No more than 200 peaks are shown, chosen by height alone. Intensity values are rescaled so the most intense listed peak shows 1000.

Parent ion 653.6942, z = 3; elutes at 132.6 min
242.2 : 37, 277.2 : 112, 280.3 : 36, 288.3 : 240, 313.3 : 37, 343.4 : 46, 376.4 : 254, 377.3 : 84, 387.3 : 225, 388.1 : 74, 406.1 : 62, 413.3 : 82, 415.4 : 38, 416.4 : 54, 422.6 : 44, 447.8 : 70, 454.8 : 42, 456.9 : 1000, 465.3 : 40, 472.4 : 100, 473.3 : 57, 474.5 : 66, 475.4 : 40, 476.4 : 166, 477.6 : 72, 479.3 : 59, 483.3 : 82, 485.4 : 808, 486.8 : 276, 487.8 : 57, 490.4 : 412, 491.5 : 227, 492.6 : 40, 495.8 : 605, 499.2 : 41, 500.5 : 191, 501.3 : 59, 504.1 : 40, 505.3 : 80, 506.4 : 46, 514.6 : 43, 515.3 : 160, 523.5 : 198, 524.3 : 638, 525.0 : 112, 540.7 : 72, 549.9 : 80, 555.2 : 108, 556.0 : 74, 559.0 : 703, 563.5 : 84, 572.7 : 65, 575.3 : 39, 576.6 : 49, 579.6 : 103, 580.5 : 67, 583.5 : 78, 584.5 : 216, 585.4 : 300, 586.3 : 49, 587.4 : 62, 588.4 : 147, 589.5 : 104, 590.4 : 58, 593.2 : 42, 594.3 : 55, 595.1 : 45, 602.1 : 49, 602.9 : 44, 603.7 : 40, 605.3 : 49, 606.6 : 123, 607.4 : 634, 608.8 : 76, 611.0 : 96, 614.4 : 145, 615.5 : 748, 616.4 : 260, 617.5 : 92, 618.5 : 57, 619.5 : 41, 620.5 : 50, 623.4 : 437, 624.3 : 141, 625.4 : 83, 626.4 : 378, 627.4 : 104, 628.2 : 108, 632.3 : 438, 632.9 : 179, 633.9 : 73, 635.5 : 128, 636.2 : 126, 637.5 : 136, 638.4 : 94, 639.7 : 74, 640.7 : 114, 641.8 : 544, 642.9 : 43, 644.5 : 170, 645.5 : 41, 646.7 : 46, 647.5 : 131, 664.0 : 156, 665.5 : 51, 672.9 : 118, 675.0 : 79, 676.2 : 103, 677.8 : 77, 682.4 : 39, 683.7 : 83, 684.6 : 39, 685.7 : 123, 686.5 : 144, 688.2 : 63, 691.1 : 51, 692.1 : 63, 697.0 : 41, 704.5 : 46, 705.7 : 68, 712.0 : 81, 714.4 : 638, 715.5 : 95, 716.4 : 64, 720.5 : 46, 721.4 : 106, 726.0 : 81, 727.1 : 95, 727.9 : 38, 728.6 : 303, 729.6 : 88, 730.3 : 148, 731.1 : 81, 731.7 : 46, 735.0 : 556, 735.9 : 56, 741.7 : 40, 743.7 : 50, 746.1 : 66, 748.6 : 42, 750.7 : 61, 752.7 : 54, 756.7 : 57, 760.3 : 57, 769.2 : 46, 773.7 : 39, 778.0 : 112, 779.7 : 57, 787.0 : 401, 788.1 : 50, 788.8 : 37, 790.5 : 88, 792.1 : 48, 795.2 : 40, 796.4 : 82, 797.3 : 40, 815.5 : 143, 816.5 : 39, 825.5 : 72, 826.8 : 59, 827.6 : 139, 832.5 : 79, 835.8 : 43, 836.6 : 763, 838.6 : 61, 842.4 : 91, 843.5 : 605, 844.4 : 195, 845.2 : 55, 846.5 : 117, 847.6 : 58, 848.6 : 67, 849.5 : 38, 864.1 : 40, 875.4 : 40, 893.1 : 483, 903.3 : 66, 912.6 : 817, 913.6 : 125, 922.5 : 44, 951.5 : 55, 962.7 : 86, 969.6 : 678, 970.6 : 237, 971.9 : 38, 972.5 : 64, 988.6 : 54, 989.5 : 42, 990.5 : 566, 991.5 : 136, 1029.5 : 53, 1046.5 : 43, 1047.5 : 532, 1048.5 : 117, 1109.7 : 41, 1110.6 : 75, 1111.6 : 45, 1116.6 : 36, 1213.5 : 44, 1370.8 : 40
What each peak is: y2 +LR at 288.3, y3 +V at 387.3, y4 +L at 500.5, y5 +D at 615.5, y6 +L at 728.6, y7 +S at 815.5, y8 +P at 912.6, y8²⁺ at 456.9, y9 +G at 969.6, y9²⁺ at 485.4, y10 +M(+15.99) at 1116.6, y10²⁺ at 559.0, y11²⁺ +E at 623.4, b1 +(+229.16)-I at 343.4, b2 +E at 472.4, b3 +L at 585.4, b4 +E at 714.4, b5 +E at 843.5, b6 +M(+15.99) at 990.5, b7 +G at 1047.5, b7²⁺ at 524.3, b10²⁺ +PSL at 672.9, b11²⁺ +D at 730.3, b12²⁺ +L at 787.0, b13²⁺ +V at 836.6, b14²⁺ +L at 893.1, b5-H2O at 825.5, b6-H2O at 972.5, b7-H2O²⁺ at 515.3, b9-H2O²⁺ at 607.4, b10-H2O²⁺ at 664.0, b11-H2O²⁺ at 721.4, b12-H2O²⁺ at 778.0, b13-H2O²⁺ at 827.6, y3 13C at 388.1, y4 13C at 501.3, b3 13C at 586.3, b4 13C at 715.5, y6 13C at 729.6, y7 13C at 816.5, b5 13C at 844.4, y8 13C at 913.6, y9 13C at 970.6, b6 13C at 991.5, b7 13C at 1048.5
Proposed peptides:
- (+229.16)-IELEEM(+15.99)GPSLDLVLR, 99%
Modified residues: a TMT 6/10/11-plex tag on the N-terminus and oxidation on M6
Chemical formula: C83[13C]4H148N19[15N]O28S
Monoisotopic mass: 1958.0597 Da
Matched intensity: 50%
Cleavages seen: 14 of 14
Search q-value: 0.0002
Neutral mass: 1958.061 Da

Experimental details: The sample analysed here came from Homo sapiens. enzyme=trypsin. The instrument was Orbitrap Fusion Lumos, and the fragmentation method was CID. Fragment m/z values are accurate only to about 0.5.